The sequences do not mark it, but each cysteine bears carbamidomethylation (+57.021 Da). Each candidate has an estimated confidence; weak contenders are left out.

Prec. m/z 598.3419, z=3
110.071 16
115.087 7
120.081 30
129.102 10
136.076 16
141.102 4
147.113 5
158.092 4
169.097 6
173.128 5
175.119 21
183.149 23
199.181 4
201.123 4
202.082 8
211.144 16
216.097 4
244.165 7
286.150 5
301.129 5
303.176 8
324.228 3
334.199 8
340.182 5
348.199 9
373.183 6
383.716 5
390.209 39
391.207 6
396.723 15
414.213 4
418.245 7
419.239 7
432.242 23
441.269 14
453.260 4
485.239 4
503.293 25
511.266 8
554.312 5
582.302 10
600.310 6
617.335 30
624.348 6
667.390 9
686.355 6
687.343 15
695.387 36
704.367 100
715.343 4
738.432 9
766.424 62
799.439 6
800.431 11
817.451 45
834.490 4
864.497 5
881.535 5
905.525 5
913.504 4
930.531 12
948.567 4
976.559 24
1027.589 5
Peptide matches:
#1 APLHYLAPLLSNLSQR [high, 99%]
Modified residues: none
Monoisotopic mass: 1791.9996 Da
Error: +2.4 ppm
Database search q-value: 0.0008
Source protein: Protein HGH1 homolog (HGH1, Q9BTY7)
Location: 171-186
Order not shown by the fragments: A1-P2, L3-H4
Annotated peaks: 175.119 is y1 +R, 303.176 is y2 +Q, 390.209 is y3 +S, 503.293 is y4 +L, 617.335 is y5 +N, 704.367 is y6 +S, 817.451 is y7 +L, 930.531 is y8 +L, 1027.589 is y9 +P, 169.097 is b2 +AP, 419.239 is b4 +LH, 582.302 is b5 +Y, 695.387 is b6 +L, 348.199 is b6++, 766.424 is b7 +A, 383.716 is b7++, 432.242 is b8++ +P, 976.559 is b9 +L, 158.092 is y1-NH3, 286.150 is y2-NH3, 373.183 is y3-NH3, 600.310 is y5-NH3, 686.355 is y6-H2O, 687.343 is y6-NH3, 799.439 is y7-H2O, 800.431 is y7-NH3, 913.504 is y8-NH3, 141.102 is a2, 554.312 is a5, 667.390 is a6, 738.432 is a7, 948.567 is a9, 173.128 is internal-LS-CO, 183.149 is internal-PL-CO, 201.123 is internal-LS, 202.082 is internal-SN, 211.144 is internal-PL, 216.097 is internal-SQ, 301.129 is internal-HY, 324.228 is internal-PLL, 414.213 is internal-LHY, 511.266 is internal-PLHY, 624.348 is internal-PLHYL, 110.071 is Imm-H, 136.076 is Imm-Y

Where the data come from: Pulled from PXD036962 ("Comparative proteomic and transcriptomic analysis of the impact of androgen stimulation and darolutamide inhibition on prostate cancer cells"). Sample species: Homo sapiens. Sample details: strain: VCaP; material: prostate cancer cell line. Protease for the digest: trypsin. MS instrument: Q Exactive Plus | fragmentation: HCD.